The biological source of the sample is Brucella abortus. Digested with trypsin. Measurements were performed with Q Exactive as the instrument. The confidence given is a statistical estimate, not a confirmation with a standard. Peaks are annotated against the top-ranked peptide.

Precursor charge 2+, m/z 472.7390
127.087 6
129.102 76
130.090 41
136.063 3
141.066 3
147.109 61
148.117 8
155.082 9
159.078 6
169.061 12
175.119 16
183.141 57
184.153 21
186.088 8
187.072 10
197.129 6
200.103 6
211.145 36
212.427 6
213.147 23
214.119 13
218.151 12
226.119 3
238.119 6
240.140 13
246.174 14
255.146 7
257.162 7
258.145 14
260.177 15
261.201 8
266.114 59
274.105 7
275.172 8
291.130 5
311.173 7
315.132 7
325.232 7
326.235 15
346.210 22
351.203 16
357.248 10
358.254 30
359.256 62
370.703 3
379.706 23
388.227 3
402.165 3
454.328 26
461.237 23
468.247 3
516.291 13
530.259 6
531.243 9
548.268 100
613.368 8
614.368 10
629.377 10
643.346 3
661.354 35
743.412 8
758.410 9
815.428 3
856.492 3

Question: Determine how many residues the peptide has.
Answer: Number of residues: 9.

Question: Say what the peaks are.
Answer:
275.172 y2
346.210 y3
461.237 y4
548.268 y5
661.354 y6
758.410 y7
379.706 y7²⁺
815.428 y8
187.072 b2
129.102 y1-H2O
257.162 y2-H2O
258.145 y2-NH3
530.259 y5-H2O
531.243 y5-NH3
643.346 y6-H2O
370.703 y7-H2O²⁺
169.061 b2-H2O
266.114 b3-H2O
159.078 a2
274.105 SDA internal
315.132 DAQ internal
402.165 SDAQ internal

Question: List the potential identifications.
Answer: EGPLSDAQK
Probability: 99%

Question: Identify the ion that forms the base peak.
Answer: m/z 548.268 is identified as y5, representing the last 5 residues (SDAQK), charge 1+.

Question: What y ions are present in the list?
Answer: y2, y3, y4, y5, y6, y7 and y8.

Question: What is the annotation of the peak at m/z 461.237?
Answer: You are looking at y4 at m/z 461.237, which corresponds to the last 4 residues (DAQK), charge 1+.